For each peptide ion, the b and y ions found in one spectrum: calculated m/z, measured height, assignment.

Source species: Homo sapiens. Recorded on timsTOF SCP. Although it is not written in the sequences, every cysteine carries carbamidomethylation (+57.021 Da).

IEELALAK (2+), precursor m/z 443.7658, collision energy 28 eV
1. peak 218.1499 I=52 y2
2. peak 331.2340 I=63 y3
3. peak 372.1765 I=92 b3
4. peak 402.2711 I=49 y4
5. peak 515.3552 I=87 y5
6. peak 556.2977 I=55 b5
7. peak 644.3978 I=39 y6
8. peak 773.4404 I=100 y7

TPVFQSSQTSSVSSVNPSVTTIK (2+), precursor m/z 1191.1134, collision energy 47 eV
1. peak 445.2445 I=100 b4
2. peak 462.2922 I=71 y4
3. peak 573.3031 I=45 b5
4. peak 660.3351 I=40 b6
5. peak 745.4454 I=33 y7
6. peak 747.3672 I=17 b7
7. peak 859.4883 I=41 y8
8. peak 875.4258 I=41 b8
9. peak 958.5568 I=52 y9
10. peak 976.4734 I=55 b9
11. peak 1132.6208 I=30 y11
12. peak 1423.6699 I=8 b14

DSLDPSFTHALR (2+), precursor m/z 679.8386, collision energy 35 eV
1. peak 316.1503 I=48 b3
2. peak 359.2401 I=52 y3
3. peak 431.1772 I=36 b4
4. peak 496.2990 I=100 y4
5. peak 597.3467 I=77 y5
6. peak 744.4152 I=48 y6
7. peak 762.3304 I=59 b7
8. peak 831.4471 I=48 y7
9. peak 928.4999 I=85 y8
10. peak 1043.5269 I=43 y9
11. peak 1156.6110 I=68 y10

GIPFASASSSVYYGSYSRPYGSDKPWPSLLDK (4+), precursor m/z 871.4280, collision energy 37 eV
1. peak 375.2238 I=41 y3
2. peak 478.2660 I=100 y8 2+
3. peak 486.2711 I=50 b5
4. peak 488.3079 I=37 y4
5. peak 573.3031 I=82 b6
6. peak 644.3402 I=43 b7
7. peak 671.8537 I=94 y12 2+
8. peak 672.3926 I=52 y6
9. peak 858.4720 I=34 y7
10. peak 905.4363 I=75 b10
11. peak 923.4783 I=100 y16 2+
12. peak 955.5247 I=42 y8
13. peak 1077.0367 I=64 y19 2+
14. peak 1158.5684 I=44 y20 2+

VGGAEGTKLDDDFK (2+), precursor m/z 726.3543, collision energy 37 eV
1. peak 285.1557 I=74 b4
2. peak 294.1812 I=74 y2
3. peak 409.2082 I=77 y3
4. peak 414.1983 I=57 b5
5. peak 524.2351 I=79 y4
6. peak 572.2675 I=78 b7
7. peak 639.2620 I=77 y5
8. peak 700.3624 I=63 b8
9. peak 752.3461 I=8 y6
10. peak 813.4465 I=45 b9
11. peak 880.4411 I=71 y7
12. peak 928.4734 I=14 b10
13. peak 981.4888 I=16 y8
14. peak 1038.5103 I=92 y9
15. peak 1158.5273 I=32 b12
16. peak 1167.5529 I=100 y10
17. peak 1305.5957 I=47 b13
18. peak 1352.6328 I=36 y13

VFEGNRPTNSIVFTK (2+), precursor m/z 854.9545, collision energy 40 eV
1. peak 248.1605 I=54 y2
2. peak 395.2289 I=100 y3
3. peak 494.2973 I=52 y4
4. peak 1006.5568 I=99 y9
5. peak 1015.4955 I=60 b9
6. peak 1102.5276 I=76 b10

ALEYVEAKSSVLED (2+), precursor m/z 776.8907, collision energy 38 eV
1. peak 314.1711 I=90 b3
2. peak 376.1714 I=100 y3
3. peak 475.2399 I=82 y4
4. peak 576.3028 I=51 b5
5. peak 848.4360 I=99 y8
6. peak 977.4786 I=60 y9
7. peak 1368.6530 I=62 y12

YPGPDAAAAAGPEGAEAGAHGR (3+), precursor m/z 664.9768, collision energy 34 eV
1. peak 232.1404 I=65 y2
2. peak 369.1993 I=46 y3
3. peak 384.6910 I=63 y8 2+
4. peak 413.2017 I=95 y9 2+
5. peak 415.1976 I=15 b4
6. peak 440.2365 I=30 y4
7. peak 497.2579 I=61 y5
8. peak 526.2494 I=98 y11 2+
9. peak 554.7601 I=100 y12 2+
10. peak 568.2950 I=95 y6
11. peak 590.2787 I=46 y13 2+
12. peak 601.2617 I=45 b6
13. peak 672.2988 I=60 b7
14. peak 696.8344 I=56 y16 2+
15. peak 697.3376 I=60 y7
16. peak 743.3359 I=23 b8
17. peak 768.3748 I=39 y8
18. peak 814.3730 I=89 b9
19. peak 825.3962 I=43 y9
20. peak 866.9035 I=66 y20 2+
21. peak 885.4101 I=34 b10
22. peak 915.4299 I=20 y21 2+
23. peak 942.4316 I=62 b11
24. peak 954.4388 I=48 y10
25. peak 1051.4916 I=34 y11
26. peak 1108.5131 I=28 y12
27. peak 1168.5270 I=59 b13

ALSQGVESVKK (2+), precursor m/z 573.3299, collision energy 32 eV
1. peak 272.1605 I=60 b3
2. peak 275.2078 I=74 y2
3. peak 374.2762 I=44 y3
4. peak 400.2191 I=18 b4
5. peak 457.2405 I=30 b5
6. peak 461.3082 I=81 y4
7. peak 556.3090 I=47 b6
8. peak 590.3508 I=63 y5
9. peak 685.3515 I=28 b7
10. peak 689.4192 I=55 y6
11. peak 746.4407 I=100 y7
12. peak 772.3835 I=28 b8
13. peak 874.4993 I=25 y8
14. peak 961.5313 I=75 y9
15. peak 1074.6154 I=42 y10